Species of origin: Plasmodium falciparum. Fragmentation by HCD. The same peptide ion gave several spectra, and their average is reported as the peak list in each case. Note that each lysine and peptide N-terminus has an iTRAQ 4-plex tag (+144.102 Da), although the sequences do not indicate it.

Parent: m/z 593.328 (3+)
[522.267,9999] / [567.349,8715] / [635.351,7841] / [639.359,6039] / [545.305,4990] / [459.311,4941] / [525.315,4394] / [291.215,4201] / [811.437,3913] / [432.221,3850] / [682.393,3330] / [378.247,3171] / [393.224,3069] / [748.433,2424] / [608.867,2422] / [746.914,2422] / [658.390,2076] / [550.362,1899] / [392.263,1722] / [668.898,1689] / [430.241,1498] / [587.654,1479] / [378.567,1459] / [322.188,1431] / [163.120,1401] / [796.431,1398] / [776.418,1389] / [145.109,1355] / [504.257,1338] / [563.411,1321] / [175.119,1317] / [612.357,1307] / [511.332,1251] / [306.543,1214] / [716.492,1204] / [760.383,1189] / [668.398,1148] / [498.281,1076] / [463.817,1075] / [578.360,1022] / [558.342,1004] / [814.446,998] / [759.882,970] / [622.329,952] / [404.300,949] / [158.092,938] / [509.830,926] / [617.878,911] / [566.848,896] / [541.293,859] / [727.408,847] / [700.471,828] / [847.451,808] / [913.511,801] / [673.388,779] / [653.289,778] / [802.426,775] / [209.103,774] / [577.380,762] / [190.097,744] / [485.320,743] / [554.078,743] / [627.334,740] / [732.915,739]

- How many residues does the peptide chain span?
  Residues: 14.

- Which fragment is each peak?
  [(291.215, "y1"), (378.247, "y2"), (525.315, "y3"), (639.359, "y4"), (776.418, "y5"), (847.451, "y6"), (432.221, "b3"), (545.305, "b4"), (658.390, "b5"), (627.334, "b11(2+)"), (622.329, "y4-NH3"), (727.408, "b6-H2O"), (814.446, "b7-H2O"), (913.511, "b8-H2O"), (587.654, "prec-NH3(3+)"), (145.109, "whole tag")]

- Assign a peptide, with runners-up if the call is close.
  {"ASEIISSVAHNFSK": "99%"}

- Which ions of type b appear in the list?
  b3, b4, b5 and b11.

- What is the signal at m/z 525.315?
  The ion observed at m/z 525.315 is y3. It represents the last 3 residues (FSK), charge 1+.

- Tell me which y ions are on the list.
  y1, y2, y3, y4, y5 and y6.